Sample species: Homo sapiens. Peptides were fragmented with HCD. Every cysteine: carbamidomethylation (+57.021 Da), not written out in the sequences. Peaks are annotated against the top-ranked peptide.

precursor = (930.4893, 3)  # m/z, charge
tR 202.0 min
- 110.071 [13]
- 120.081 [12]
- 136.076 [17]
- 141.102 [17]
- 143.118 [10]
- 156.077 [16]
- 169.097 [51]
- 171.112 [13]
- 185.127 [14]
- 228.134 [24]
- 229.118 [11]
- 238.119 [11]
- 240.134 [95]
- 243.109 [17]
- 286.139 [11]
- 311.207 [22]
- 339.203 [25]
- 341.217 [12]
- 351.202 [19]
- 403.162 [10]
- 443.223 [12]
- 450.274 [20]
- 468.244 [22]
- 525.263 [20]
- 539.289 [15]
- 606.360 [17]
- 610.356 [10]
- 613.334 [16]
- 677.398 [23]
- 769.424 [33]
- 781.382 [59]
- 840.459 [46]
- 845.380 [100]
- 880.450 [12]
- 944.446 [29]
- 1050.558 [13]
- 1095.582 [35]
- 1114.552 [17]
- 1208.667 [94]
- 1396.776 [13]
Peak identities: 845.380 y8 | 240.134 int(PAA) | 1208.667 b13 | 781.382 y8-CH4SO | 169.097 int(AP) | 840.459 b9 | 1095.582 b12 | 769.424 b8 | 944.446 y9 | 339.203 int(GIPA) | 228.134 int(GVA) | 468.244 int(PAAVE) | 525.263 int(PAAVEG) | 450.274 int(PPGVV) | 351.202 int(PPGV) | 1114.552 y11 | 136.076 Y immonium | 243.109 y2 | 141.102 int(AP-CO) | 613.334 b6 | 156.077 y1 | 110.071 H immonium | 171.112 int(VA) | 1050.558 y11-CH4SO | 880.450 y9-CH4SO | 443.223 y4 | 286.139 int(VEG) | 229.118 int(VE) | 403.162 int(PSAM(ox)) | 143.118 int(VA-CO)
Best candidate: YPPGVVGVAPTGIPAAVEGIVPSAM(ox)SLSH - 90%
PTMs: oxidation on M25; Mass error: -0.3 ppm; Protein: C-terminal-binding protein 1 (CTBP1, Q13363)